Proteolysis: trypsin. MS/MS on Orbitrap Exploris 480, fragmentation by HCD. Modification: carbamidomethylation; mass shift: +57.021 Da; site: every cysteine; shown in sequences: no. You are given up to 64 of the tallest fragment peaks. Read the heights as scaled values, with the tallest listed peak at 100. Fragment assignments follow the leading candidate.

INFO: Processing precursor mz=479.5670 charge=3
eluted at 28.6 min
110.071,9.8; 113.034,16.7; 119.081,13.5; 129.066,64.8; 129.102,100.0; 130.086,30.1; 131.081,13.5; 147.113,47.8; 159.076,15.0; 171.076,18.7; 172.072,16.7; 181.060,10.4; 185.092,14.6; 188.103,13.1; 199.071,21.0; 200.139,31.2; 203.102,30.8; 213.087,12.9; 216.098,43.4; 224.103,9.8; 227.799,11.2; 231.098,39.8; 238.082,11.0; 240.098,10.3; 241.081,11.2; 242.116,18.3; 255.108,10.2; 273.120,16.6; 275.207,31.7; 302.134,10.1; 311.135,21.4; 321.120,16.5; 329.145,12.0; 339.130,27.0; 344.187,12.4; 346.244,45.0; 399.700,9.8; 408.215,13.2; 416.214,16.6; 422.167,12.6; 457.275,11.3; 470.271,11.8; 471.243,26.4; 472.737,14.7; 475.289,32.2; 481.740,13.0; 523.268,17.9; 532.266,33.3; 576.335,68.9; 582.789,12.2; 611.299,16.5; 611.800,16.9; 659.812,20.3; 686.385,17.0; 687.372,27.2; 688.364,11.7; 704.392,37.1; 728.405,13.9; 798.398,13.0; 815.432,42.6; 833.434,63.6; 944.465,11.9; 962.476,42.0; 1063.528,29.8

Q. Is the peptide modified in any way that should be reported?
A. No, there is none to report.

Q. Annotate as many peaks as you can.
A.
* 129.102 = y1-H2O
* 130.086 = y1-NH3
* 131.081 = internal GT-CO
* 147.113 = y1
* 159.076 = internal GT
* 172.072 = internal NG
* 185.092 = internal TT-H2O
* 188.103 = a2
* 199.071 = b2-NH3
* 200.139 = internal AK
* 203.102 = internal TT
* 213.087 = internal TE-H2O
* 216.098 = b2
* 231.098 = internal TE
* 255.108 = b3-H2O
* 273.120 = b3
* 275.207 = y2
* 302.134 = internal TEA
* 344.187 = y6-NH3^2+
* 346.244 = y3
* 408.215 = y7-H2O^2+
* 457.275 = y4-H2O
* 472.737 = y8-H2O^2+
* 475.289 = y4
* 481.740 = y8^2+
* 532.266 = y9^2+
* 576.335 = y5
* 582.789 = y10^2+
* 611.299 = y11^2+
* 611.800 = y11^2+ isotope
* 659.812 = y12-NH3^2+
* 686.385 = y6-H2O
* 687.372 = y6-NH3
* 704.392 = y6
* 815.432 = y7-H2O
* 833.434 = y7
* 944.465 = y8-H2O
* 962.476 = y8
* 1063.528 = y9

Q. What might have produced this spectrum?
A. TNGTTEEQTEAKK [secure]

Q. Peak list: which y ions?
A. y1, y2, y3, y4, y5, y6, y7, y8, y9, y10 and y11.

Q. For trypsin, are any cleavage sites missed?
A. Yes; the enzyme missed 1, after K12.

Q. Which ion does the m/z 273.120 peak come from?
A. The ion b3 gives the peak at m/z 273.120; it corresponds to the first 3 residues (TNG), charge 1+.

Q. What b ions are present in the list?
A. b2 and b3.